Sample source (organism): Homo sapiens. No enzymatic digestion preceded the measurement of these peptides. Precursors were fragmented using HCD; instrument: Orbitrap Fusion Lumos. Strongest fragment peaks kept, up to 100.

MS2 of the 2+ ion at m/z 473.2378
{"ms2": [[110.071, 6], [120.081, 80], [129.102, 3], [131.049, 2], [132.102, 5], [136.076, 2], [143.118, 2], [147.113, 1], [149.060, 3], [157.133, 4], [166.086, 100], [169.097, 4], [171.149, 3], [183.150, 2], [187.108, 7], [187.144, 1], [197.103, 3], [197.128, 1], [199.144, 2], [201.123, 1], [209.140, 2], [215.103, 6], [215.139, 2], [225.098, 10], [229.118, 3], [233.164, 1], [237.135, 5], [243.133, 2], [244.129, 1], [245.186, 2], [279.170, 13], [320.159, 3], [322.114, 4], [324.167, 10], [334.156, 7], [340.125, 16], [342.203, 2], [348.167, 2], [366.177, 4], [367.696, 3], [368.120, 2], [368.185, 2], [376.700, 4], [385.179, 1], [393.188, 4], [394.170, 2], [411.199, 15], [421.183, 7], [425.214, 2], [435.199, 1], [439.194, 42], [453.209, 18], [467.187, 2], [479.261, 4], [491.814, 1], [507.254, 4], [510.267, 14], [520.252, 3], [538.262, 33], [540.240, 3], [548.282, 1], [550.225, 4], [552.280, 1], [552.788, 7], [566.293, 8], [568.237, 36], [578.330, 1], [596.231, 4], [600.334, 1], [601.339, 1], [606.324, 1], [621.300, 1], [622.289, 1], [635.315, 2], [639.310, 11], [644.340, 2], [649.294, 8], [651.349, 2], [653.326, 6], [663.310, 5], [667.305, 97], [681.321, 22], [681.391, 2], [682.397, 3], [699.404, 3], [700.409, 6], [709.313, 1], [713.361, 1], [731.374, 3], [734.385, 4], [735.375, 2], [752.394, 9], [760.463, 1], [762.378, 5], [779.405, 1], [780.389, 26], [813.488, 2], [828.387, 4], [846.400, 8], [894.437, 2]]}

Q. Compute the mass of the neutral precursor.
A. Result 944.461 Da; calc: (m/z − 1.00728) × 2.

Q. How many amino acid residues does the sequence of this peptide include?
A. 8 residues in total.

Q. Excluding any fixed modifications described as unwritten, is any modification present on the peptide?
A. Modifications to report: none.

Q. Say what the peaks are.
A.
166.086	y1 +F
279.170	y2 +L
644.340	y5 +HVE
731.374	y6 +S
846.400	y7 +D
215.103	b2 +VD
439.194	b4 +SH
538.262	b5 +V
667.305	b6 +E
334.156	b6²⁺
780.389	b7 +L
713.361	y6-H2O
828.387	y7-H2O
421.183	b4-H2O
520.252	b5-H2O
649.294	b6-H2O
762.378	b7-H2O
187.108	a2
411.199	a4
510.267	a5
639.310	a6
752.394	a7
197.103	internal SH-CO
201.123	internal VE-CO
209.140	internal HV-CO
215.139	internal EL-CO
225.098	internal SH
229.118	internal VE
237.135	internal HV
243.133	internal EL
322.114	internal DSH-H2O
324.167	internal SHV
340.125	internal DSH
342.203	internal VEL
348.167	internal HVE-H2O
366.177	internal HVE
453.209	internal SHVE
479.261	internal HVEL
110.071	immonium H
120.081	immonium F

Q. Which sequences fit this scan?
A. VDSHVELF
Confidence: firm
Alternatives: none

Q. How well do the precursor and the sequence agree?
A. The error is +0.7 ppm, given a calculated m/z of 473.2374.

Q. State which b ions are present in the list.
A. b2, b4, b5, b6 and b7.

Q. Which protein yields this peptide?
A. Inhibitor of growth protein 1 (ING1, Q9UK53), residues 249 to 256.